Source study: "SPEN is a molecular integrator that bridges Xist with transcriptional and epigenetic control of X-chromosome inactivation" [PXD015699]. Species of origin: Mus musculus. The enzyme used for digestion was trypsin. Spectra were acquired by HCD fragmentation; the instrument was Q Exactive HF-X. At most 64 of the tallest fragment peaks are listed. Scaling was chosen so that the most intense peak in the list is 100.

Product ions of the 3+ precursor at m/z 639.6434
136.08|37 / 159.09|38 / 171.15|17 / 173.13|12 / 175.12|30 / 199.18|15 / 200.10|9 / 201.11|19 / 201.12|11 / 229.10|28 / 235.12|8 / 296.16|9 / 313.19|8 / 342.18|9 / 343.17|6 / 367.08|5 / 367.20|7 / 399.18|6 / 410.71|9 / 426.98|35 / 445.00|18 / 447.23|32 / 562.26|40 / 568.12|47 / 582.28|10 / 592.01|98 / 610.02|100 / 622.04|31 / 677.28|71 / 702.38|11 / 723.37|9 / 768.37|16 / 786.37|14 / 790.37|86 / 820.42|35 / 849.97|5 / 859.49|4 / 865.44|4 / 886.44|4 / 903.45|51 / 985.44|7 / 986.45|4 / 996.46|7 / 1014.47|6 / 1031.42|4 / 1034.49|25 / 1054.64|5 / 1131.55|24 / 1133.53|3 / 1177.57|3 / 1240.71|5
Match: QAIAESWPMILDDSNAR
Confidence: very high, 99%
Competing matches: nothing close
Molecular formula: C82H129N23O28S; Calculated monoisotopic mass: 1915.9098 Da; Cleavages seen: 10 of 16; Source protein: L-threonine 3-dehydrogenase, mitochondrial (Tdh, Q8K3F7); Location: 325-341; Precursor neutral mass: 1915.908 Da; Order not fixed by the main ion series: Q1-A2, A4-W7, S14-A16
Peaks accounted for: 159.09 -> Imm-W; 175.12 -> y1; 200.10 -> b2; 201.11 -> PM-28 internal; 229.10 -> PM internal; 296.16 -> b3-17; 313.19 -> b3; 342.18 -> PMI internal; 343.17 -> y3-17; 367.20 -> b4-17; 447.23 -> y4; 562.26 -> y5; 582.28 -> b6-18; 677.28 -> y6; 768.37 -> b7-18; 786.37 -> b7; 790.37 -> y7; 903.45 -> y8; 996.46 -> b9-18; 1014.47 -> b9; 1034.49 -> y9; 1131.55 -> y10